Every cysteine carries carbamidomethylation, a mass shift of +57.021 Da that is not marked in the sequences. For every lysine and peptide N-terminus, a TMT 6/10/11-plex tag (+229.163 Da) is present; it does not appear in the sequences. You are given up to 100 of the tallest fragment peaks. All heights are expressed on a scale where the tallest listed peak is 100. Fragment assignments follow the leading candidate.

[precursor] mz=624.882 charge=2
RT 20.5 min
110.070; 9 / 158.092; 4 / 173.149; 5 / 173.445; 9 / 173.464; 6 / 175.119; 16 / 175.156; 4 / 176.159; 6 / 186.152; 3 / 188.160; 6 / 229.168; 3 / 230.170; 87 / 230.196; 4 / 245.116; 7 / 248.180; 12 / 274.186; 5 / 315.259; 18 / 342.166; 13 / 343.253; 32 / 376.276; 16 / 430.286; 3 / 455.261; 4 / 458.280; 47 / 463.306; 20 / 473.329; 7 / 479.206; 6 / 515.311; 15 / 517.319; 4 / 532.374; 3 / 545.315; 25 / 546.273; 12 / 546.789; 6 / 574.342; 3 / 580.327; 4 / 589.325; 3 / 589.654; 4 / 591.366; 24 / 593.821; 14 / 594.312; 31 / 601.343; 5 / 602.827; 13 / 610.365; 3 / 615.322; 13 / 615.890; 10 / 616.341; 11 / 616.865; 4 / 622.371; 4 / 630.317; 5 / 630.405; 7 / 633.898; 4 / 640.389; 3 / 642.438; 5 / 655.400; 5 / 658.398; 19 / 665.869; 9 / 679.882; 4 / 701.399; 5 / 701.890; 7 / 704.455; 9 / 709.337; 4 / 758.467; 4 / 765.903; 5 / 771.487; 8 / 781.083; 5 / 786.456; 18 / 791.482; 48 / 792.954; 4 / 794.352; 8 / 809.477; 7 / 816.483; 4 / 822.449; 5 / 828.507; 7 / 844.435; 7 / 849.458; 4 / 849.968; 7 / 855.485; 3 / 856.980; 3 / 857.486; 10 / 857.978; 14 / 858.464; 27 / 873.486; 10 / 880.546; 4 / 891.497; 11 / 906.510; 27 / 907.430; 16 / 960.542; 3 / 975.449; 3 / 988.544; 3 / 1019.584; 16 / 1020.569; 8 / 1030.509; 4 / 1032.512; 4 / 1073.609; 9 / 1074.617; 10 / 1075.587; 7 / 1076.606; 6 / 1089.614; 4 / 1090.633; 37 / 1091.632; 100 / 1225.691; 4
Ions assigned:
- y1, 376.276
- y2, 463.306
- y3, 591.366
- y4, 704.455
- y5, 791.482
- y6, 906.510
- b1, 343.253
- b2, 458.280
- b3, 545.315
- b4, 658.398
- b5, 786.456
- b6, 873.486
- y3-NH3, 574.342
- b4-H2O, 640.389
- b6-H2O, 855.485
- a1, 315.259
- a2, 430.286
- a3, 517.319
- a4, 630.405
- whole tag, 230.170
Likeliest peptide: LDSIQSK
Confidence: 0.99
Formula: C49[13C]8H99N11[15N]2O17; Explained intensity: 37%; Measured neutral mass: 1247.749 Da

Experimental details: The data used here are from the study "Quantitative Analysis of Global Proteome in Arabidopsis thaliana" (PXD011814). The sample was prepared from Arabidopsis thaliana. Sample conditions: material: seedling. Digested with trypsin. Instrument: Q Exactive; fragmentation: HCD.